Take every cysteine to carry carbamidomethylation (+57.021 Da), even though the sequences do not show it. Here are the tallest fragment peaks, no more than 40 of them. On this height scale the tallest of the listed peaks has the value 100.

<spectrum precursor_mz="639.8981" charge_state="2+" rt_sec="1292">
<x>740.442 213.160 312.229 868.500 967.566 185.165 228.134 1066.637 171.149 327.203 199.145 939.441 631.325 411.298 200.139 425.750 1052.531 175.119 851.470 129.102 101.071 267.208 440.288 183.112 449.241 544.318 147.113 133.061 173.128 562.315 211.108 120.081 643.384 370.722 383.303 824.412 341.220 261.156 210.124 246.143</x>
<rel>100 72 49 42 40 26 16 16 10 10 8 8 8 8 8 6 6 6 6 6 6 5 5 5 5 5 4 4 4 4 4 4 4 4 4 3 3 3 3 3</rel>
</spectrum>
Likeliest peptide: VLVVQPVQQLR
Conf.: near certain, 99%
Theoretical neutral mass: 1277.7820 Da
Mass error: -0.2 ppm
Intensity explained: 83%
Protein match: FA complementation group G S homeolog isoform X1 (fancg.S, A0A1L8HS68)
Observed mass: 1277.782 Da
Annotated peaks: y1 (175.119), y4 (544.318), y5 (643.384), y6 (740.442), y6++ (370.722), y7 (868.500), y8 (967.566), y9 (1066.637), b2 (213.160), b3 (312.229), b4 (411.298), y7-NH3 (851.470), a2 (185.165), a4 (383.303), internal VV-CO (171.149), internal VV (199.145), internal VQ-CO (200.139), internal VQ (228.134), internal VVQ (327.203), internal LVVQ (440.288), imm Q (101.071)

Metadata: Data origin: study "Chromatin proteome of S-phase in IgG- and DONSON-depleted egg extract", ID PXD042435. The sample was prepared from Xenopus laevis. Sample conditions: material: egg extract replicating chromatin; fraction: band 07. Proteolysis was carried out with trypsin. Source instrument: Orbitrap Fusion Lumos.